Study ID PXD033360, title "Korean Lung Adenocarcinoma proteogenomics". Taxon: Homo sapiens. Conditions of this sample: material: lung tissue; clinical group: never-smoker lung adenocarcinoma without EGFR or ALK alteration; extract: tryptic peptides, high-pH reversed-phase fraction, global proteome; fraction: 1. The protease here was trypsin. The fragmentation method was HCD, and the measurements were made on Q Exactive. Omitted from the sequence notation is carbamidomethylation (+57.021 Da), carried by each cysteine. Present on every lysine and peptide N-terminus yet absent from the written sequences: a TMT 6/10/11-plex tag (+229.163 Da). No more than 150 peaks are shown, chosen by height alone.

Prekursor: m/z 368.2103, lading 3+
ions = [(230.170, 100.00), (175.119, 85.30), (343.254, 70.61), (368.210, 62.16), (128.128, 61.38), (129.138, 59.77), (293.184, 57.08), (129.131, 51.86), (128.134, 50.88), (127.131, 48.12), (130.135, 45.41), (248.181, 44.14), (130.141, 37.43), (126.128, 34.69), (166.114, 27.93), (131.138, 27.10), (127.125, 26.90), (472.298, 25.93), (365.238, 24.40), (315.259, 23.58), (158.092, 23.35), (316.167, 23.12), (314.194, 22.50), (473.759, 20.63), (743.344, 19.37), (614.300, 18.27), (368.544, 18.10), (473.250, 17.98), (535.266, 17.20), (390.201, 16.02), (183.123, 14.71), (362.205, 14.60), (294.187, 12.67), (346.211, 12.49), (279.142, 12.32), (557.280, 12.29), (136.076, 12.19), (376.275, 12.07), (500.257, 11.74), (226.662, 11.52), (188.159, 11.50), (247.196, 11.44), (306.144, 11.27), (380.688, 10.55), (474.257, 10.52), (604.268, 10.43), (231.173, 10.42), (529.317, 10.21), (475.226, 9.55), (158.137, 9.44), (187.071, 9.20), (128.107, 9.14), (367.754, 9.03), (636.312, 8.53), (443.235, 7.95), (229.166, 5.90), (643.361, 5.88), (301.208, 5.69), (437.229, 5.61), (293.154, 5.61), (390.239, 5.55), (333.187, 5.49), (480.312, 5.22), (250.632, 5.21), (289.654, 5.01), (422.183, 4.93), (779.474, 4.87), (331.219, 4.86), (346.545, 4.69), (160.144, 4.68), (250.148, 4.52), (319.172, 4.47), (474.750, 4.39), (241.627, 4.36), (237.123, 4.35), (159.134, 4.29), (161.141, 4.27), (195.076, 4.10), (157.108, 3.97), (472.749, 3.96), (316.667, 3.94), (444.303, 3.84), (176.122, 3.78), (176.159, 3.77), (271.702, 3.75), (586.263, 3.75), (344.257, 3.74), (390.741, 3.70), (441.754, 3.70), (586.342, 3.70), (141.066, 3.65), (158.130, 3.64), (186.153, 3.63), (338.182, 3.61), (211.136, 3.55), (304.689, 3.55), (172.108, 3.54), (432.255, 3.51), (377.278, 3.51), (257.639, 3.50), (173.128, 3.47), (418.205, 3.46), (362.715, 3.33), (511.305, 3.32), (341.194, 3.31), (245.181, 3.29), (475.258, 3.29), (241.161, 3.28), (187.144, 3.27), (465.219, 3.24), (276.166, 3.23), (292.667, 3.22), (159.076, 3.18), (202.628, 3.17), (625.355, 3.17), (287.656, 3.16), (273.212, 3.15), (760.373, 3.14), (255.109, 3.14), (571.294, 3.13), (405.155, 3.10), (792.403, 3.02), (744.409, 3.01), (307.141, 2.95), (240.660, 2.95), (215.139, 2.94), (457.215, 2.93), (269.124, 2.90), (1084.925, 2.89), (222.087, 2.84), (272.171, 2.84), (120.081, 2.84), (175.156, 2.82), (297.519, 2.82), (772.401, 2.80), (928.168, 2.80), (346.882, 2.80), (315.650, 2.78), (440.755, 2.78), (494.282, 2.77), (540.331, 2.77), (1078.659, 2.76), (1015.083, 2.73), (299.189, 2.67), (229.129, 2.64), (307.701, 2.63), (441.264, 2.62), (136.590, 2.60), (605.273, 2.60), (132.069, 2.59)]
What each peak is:
175.119  y1 +R
331.219  y2 +R
166.114  y2++
287.656  y5++ +GGE
316.167  y6++ +G
760.373  y7 +E
380.688  y7++
343.254  b1 +L
472.298  b2 +E
529.317  b3 +G
586.342  b4 +G
643.361  b5 +G
772.401  b6 +E
157.108  y1-H2O
158.092  y1-NH3
314.194  y2-NH3
443.235  y3-NH3
500.257  y4-NH3
250.632  y4-NH3++
557.280  y5-NH3
279.142  y5-NH3++
614.300  y6-NH3
743.344  y7-NH3
511.305  b3-H2O
625.355  b5-H2O
315.259  a1
444.303  a2
744.409  a6
362.205  precursor-H2O+++
368.210  precursor+++
159.076  internal EG-CO
187.071  internal EG
230.170  cleaved tag
126.128  reporter ion
127.125  reporter ion
127.131  reporter ion
128.128  reporter ion
128.134  reporter ion
129.131  reporter ion
129.138  reporter ion
130.135  reporter ion
130.141  reporter ion
131.138  reporter ion
176.122  y1 M+1
231.173  cleaved tag M+1
316.667  y6++ M+1
344.257  b1 M+1
368.544  precursor+++ M+1
What it could be:
  LEGGGERR 99%
Chemical formula: C42[13C]4H80N15[15N]O15 | Calculated monoisotopic mass: 1101.6094 Da | Mass error: -0.3 ppm | Bonds covered: 7 of 7 | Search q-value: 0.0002 | Organism: Homo sapiens | Observed mass: 1101.609 Da | Residues the ladder does not order: none